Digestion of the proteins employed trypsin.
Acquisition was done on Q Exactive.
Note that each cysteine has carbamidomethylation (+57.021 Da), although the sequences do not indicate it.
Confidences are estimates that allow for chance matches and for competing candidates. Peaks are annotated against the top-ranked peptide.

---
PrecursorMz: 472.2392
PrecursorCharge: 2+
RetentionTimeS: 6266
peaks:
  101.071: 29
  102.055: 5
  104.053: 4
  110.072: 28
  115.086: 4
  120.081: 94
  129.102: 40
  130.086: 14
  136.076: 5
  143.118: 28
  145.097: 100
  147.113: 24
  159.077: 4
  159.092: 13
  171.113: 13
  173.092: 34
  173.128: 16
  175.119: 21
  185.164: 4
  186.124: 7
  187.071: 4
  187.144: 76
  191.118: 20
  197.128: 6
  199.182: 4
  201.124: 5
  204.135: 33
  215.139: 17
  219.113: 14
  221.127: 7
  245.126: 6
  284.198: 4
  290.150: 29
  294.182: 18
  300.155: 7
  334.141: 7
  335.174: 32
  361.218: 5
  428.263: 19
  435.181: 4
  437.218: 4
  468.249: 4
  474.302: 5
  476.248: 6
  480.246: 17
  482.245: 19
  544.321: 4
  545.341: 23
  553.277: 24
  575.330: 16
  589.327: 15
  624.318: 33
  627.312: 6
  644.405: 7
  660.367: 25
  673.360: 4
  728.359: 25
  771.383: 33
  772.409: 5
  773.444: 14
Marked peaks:
  147.113 y1 +K
  204.135 y2 +G
  335.174 y3 +M
  482.245 y4 +F
  553.277 y5 +A
  624.318 y6 +A
  771.383 y7 +F
  173.092 b2 +TA
  129.102 y1-18
  130.086 y1-17
  186.124 y2-18
  145.097 a2
  191.118 int. AF-28
  219.113 int. AF
  290.150 int. AFA
  437.218 int. FAAF
  104.053 imm(M)
  120.081 imm(F)
Candidate: TAFAAFMGK (99%)
Protein match: Beta-catenin-like protein (SHCRBa_008_B11_F_150, A0A059Q2T1)
Position in protein: 335-343
Stretches of unproven order: T1-A2